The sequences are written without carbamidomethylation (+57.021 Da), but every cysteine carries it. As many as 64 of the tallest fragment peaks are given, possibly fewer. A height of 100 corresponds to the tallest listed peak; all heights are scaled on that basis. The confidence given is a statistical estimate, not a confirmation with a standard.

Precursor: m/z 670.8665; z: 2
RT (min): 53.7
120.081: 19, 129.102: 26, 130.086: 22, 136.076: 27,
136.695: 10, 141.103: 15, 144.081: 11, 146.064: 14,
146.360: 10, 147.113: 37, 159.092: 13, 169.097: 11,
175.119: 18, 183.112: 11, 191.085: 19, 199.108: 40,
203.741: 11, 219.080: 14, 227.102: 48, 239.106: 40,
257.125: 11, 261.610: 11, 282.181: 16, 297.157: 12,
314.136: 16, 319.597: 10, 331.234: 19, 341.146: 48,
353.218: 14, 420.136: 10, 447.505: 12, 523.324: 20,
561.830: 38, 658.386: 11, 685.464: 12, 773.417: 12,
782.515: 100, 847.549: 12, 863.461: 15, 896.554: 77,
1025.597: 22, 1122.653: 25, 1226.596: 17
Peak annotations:
ion	m/z
y8	782.515
y9	896.554
int PEN	341.146
int PE	227.102
int PE-CO	199.108
y11^2	561.830
y1	147.113
y1-H2O	129.102
y11	1122.653
y1-NH3	130.086
y10	1025.597
int PALAVA	523.324
y3	331.234
a2	191.085
int PAL	282.181
int SPE	314.136
int PA-CO	141.103
b2	219.080
int PALA	353.218
y7	685.464
int PA	169.097
Candidate: MSPENPALAVAIK
Est. probability: 0.99
Theoretical neutral mass: 1339.7170 Da
Precursor error: +1.1 ppm
Cleavages seen: 7 of 12
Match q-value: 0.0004
From protein: Focal adhesion kinase 1 (PTK2, Q05397)
Species: Homo sapiens
Neutral mass: 1339.718 Da
Specificity: one end was not made by the enzyme

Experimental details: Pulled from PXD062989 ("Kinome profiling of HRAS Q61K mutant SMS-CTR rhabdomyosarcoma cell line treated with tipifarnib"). Sample organism: Homo sapiens. Sample conditions: strain: SMS-CTR; material: rhabdomyosarcoma cell line; genotype: HRAS Q61K mutant; extract: multiplexed kinase inhibitor bead enrichment. enzyme=trypsin. Data were collected with HCD fragmentation on Q Exactive HF.